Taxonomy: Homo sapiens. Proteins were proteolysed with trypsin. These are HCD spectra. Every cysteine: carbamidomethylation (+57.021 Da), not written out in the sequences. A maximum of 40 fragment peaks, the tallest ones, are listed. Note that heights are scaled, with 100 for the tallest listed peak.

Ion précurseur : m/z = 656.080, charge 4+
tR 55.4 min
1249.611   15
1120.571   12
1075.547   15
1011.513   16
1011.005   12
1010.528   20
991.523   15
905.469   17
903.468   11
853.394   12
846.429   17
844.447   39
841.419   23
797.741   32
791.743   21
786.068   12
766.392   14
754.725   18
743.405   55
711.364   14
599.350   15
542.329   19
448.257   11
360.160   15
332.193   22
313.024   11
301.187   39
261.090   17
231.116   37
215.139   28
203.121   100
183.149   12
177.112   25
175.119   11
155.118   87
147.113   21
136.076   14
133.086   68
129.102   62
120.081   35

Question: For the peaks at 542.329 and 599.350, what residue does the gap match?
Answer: Observed difference: 57.021. Matching residue: glycine (G). Residue mass: 57.021.

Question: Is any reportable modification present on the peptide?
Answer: The answer is no.

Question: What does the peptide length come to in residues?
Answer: The peptide has 24 residues.

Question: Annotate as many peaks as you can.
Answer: 147.113 = y1, 332.193 = y3, 542.329 = y5, 599.350 = y6, 743.405 = y8, 844.447 = y9, 991.523 = y10, 1120.571 = y11, 1249.611 = y12, 1010.528 = y19^2, 754.725 = y21^3, 797.741 = y22^3, 841.419 = y23^3, 231.116 = b2, 360.160 = b3, 129.102 = y1-H2O, 203.121 = a2, 261.090 = int ME, 120.081 = immonium F

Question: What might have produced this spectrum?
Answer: VMELESKLNEAKEEFTSGGPLGQK, probable

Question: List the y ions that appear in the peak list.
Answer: y1, y3, y5, y6, y8, y9, y10, y11, y12, y19, y21, y22 and y23.

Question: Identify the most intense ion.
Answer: m/z 203.121 is a2: the first 2 residues (VM), charge 1+, minus CO.

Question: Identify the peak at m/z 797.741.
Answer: The peak at m/z 797.741 is y22^3: the last 22 residues (ELESKLNEAKEEFTSGGPLGQK), charge 3+.